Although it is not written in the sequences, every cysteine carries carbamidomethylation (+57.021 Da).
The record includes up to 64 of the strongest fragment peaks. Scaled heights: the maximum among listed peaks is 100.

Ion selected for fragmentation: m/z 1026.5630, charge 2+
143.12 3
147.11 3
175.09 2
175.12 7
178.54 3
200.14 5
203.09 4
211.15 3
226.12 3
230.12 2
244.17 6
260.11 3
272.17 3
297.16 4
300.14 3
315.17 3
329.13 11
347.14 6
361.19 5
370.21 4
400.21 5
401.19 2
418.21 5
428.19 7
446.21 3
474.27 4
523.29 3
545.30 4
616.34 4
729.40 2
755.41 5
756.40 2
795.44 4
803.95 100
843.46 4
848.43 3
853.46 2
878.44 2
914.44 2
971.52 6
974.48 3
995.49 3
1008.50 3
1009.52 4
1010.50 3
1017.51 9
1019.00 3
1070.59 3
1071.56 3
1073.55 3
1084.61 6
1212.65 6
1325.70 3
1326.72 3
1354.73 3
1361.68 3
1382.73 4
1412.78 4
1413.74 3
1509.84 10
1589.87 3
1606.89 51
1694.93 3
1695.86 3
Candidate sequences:
1. MAGSVPPSLQLQNLAALGER | 0.99
Formula: C88H150N26O28S | Mass error: +13.7 ppm | Intensity explained: 67% | Protein's organism: Homo sapiens | Residues whose order the peaks leave open: M1-A2, S8-L9, N13-L14, G18-E19
Assignments:
143.12 3 ?
147.11 3 ?
175.09 2 a2+
175.12 7 y1+
178.54 3 ?
200.14 5 ?
203.09 4 b2+
211.15 3 ?
226.12 3 ?
230.12 2 ?
244.17 6 ?
260.11 3 b3+
272.17 3 ?
297.16 4 ?
300.14 3 ?
315.17 3 ?
329.13 11 b4-H2O+
347.14 6 b4+
361.19 5 y3+
370.21 4 ?
400.21 5 ?
401.19 2 ?
418.21 5 a5+
428.19 7 b5-H2O+
446.21 3 b5+
474.27 4 y4+
523.29 3 ?
545.30 4 y5+
616.34 4 y6+
729.40 2 ?
755.41 5 y14++
756.40 2 ?
795.44 4 y15-NH3++
803.95 100 y15++
843.46 4 y8+
848.43 3 ?
853.46 2 ?
878.44 2 ?
914.44 2 ?
971.52 6 y9+
974.48 3 ?
995.49 3 ?
1008.50 3 ?
1009.52 4 ?
1010.50 3 ?
1017.51 9 ?
1019.00 3 ?
1070.59 3 ?
1071.56 3 ?
1073.55 3 ?
1084.61 6 y10+
1212.65 6 y11+
1325.70 3 ?
1326.72 3 ?
1354.73 3 ?
1361.68 3 ?
1382.73 4 ?
1412.78 4 y13+
1413.74 3 ?
1509.84 10 y14+
1589.87 3 y15-NH3+
1606.89 51 y15+
1694.93 3 ?
1695.86 3 ?

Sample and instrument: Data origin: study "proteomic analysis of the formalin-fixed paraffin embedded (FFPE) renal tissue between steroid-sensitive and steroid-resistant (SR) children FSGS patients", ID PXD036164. Taxonomy: Homo sapiens. Enzyme: trypsin. Fragmentation by HCD; spectra measured on Q Exactive HF.